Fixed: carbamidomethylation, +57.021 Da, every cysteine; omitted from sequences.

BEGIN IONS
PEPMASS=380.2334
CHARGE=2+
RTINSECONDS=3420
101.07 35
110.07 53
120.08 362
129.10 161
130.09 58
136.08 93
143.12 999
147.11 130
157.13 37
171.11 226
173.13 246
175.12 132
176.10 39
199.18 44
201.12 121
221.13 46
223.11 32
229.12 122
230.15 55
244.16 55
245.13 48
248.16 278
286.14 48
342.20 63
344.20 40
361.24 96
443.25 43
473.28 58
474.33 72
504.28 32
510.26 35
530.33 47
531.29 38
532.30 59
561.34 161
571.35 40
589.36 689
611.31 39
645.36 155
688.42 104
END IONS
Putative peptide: AVDLLTK
Confidence in the match: 50%
Could also be: AVDILTK (confidence 50%)
These differ only by I and L, which have the same mass.
Precursor neutral mass: 758.452 Da
Explained peaks, assuming the first: 129.10 y1-H2O, 130.09 y1-NH3, 143.12 a2, 147.11 y1, 171.11 b2, 201.12 int. DL-CO, 229.12 int. DL, 230.15 y2-H2O, 248.16 y2, 286.14 b3, 342.20 int. DLL, 361.24 y3, 443.25 int. DLLT, 571.35 y5-H2O, 589.36 y5, 688.42 y6

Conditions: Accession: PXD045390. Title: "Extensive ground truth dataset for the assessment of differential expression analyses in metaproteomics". Cleavage enzyme: trypsin. The mass spectrometer used was Orbitrap Exploris 480, with HCD as the fragmentation method.